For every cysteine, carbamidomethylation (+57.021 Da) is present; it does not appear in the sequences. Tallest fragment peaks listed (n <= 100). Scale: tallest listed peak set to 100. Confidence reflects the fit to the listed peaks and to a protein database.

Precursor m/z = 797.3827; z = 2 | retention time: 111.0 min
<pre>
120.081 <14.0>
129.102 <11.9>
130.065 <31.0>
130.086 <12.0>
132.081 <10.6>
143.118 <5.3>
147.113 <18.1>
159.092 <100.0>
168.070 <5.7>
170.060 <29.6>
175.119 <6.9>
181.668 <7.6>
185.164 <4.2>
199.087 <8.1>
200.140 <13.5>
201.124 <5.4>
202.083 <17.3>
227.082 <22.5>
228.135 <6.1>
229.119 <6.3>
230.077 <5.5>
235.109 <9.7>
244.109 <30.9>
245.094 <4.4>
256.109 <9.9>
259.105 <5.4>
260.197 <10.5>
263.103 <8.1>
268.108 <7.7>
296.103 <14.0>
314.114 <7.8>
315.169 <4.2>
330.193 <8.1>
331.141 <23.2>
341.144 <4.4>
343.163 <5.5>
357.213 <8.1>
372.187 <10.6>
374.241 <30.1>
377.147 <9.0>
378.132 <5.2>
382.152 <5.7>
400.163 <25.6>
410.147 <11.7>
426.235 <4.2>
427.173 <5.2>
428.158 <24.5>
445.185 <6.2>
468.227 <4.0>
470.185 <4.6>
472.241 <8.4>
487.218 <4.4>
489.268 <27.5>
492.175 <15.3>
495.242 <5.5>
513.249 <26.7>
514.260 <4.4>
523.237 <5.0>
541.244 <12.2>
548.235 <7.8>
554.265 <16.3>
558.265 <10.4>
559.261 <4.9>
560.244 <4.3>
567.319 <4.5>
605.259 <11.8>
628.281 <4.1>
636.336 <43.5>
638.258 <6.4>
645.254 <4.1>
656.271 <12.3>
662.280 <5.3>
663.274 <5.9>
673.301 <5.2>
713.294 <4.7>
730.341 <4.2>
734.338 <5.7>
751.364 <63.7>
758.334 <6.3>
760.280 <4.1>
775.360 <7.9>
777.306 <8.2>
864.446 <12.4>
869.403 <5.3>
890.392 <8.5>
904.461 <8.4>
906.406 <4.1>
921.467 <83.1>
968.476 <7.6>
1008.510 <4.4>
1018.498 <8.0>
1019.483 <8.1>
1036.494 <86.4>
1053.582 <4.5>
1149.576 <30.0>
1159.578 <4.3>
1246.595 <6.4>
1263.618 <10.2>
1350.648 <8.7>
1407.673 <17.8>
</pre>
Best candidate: WGSNLDGIDFDNIK, 99%
PTMs: none
Elemental formula: C71H104N18O24
Calculated mass: 1592.7471 Da
Precursor mass error: +2.4 ppm
Matched intensity: 67%
Cleavages seen: 13 of 13
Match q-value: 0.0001
Fragment annotation:
imm. F	120.081
y1-H2O	129.102
y1-NH3	130.086
y1	147.113
imm. W	159.092
int(NL-CO)	200.140
int(LD-CO)	201.124
int(SN)	202.083
int(NL)	228.135
int(LD)	229.119
int(DN)	230.077
int(DF-CO)	235.109
b2	244.109
int(GSN)	259.105
y2	260.197
int(DF)	263.103
int(SNL)	315.169
b3	331.141
int(NLD)	343.163
y3-NH3	357.213
int(GSNL)	372.187
y3	374.241
int(FDN)	377.147
int(DFD)	378.132
b4-H2O	427.173
b4-NH3	428.158
b4	445.185
y4-NH3	472.241
y4	489.268
int(DFDN)	492.175
b5-NH3	541.244
b5	558.265
y5	636.336
b6-NH3	656.271
b6	673.301
b7-NH3	713.294
y6-NH3	734.338
y6	751.364
y7	864.446
y8	921.467
y9-H2O	1018.498
y9-NH3	1019.483
y9	1036.494
y10	1149.576
y11-NH3	1246.595
y11	1263.618
y12	1350.648
y13	1407.673

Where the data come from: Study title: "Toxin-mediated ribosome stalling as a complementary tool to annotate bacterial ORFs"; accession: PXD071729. Sample from Mycobacterium tuberculosis H37Rv. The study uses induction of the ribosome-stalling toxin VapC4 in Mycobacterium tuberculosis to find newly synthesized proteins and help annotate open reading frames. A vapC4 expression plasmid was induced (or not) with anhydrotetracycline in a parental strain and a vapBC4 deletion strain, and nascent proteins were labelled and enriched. Protease used: trypsin. The instrument in this experiment was Orbitrap Eclipse.